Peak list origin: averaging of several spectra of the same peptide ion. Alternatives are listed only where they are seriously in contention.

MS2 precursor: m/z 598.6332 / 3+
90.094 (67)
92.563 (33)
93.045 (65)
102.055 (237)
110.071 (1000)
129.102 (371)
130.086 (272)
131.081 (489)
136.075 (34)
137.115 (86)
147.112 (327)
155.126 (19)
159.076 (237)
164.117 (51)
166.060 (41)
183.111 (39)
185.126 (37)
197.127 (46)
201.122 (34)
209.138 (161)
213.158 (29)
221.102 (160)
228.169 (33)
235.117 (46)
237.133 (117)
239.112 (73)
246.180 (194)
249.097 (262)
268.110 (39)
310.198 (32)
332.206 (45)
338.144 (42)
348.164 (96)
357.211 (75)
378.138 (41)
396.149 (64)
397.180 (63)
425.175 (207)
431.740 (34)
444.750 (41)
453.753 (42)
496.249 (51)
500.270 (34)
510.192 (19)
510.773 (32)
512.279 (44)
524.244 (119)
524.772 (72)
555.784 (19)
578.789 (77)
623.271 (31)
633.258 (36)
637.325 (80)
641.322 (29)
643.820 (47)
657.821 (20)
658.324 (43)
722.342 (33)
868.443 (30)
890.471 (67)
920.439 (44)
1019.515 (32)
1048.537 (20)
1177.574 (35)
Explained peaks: {"147.112": "y1+ +K", "246.180": "y2+ +V", "512.279": "y4+ +HE", "641.322": "y5+ +E", "868.443": "y7+ +LN", "159.076": "b2+ +SA", "425.175": "b4+ +EH", "524.244": "b5+ +V", "637.325": "b6+ +L", "129.102": "y1-H2O+", "130.086": "y1-NH3+", "228.169": "y2-H2O+", "357.211": "y3-H2O+", "131.081": "a2+", "397.180": "a4+", "496.249": "a5+", "209.138": "HV-CO internal", "213.158": "VL internal", "237.133": "HV internal", "338.144": "AEH internal", "378.138": "EHE-H2O internal", "396.149": "EHE internal", "510.192": "NEHE internal", "102.055": "E immonium", "110.071": "H immonium"}
Match: SAEHVLT[+57.0215]MLNEHEVK 99%
PTMs: carbamidomethylation on T7; Formula: C76H124N22O26S; Share of listed intensity explained: 68%; Cleavages seen: 9 of 14; Protein: Glutamine synthetase (glnA, P0A9C5); Stretches of unproven order: S1-A2, E3-H4, T7-M8, L9-N10, H12-E13

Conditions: Source species: Escherichia coli. Fragmentation type: HCD.